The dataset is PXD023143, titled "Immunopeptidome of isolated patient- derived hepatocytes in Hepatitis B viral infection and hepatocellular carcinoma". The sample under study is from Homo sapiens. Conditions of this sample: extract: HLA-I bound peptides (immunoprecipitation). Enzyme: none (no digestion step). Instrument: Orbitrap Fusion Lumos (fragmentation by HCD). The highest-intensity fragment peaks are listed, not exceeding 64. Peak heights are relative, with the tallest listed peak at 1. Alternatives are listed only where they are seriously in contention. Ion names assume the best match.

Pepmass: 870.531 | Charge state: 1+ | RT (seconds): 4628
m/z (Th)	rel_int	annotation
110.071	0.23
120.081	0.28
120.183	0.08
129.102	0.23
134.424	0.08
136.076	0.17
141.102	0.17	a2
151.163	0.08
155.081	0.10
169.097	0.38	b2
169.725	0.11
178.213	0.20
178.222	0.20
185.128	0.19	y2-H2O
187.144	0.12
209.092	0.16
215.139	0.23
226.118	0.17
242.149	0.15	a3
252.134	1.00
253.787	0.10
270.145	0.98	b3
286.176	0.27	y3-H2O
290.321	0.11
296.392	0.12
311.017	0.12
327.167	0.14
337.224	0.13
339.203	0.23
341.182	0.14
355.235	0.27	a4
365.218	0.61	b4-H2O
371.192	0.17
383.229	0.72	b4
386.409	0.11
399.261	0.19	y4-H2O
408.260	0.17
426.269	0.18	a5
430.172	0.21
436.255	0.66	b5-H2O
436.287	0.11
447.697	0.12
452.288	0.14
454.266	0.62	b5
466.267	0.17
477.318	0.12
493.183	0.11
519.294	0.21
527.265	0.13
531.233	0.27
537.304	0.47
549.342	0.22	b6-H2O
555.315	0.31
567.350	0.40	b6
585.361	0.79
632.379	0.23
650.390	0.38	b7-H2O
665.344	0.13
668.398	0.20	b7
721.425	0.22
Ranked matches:
* APTLALTIA [likely]
* LATPATLAL [unlikely]
More than one sequence is compatible with the scan.
Observed mass: 869.524 Da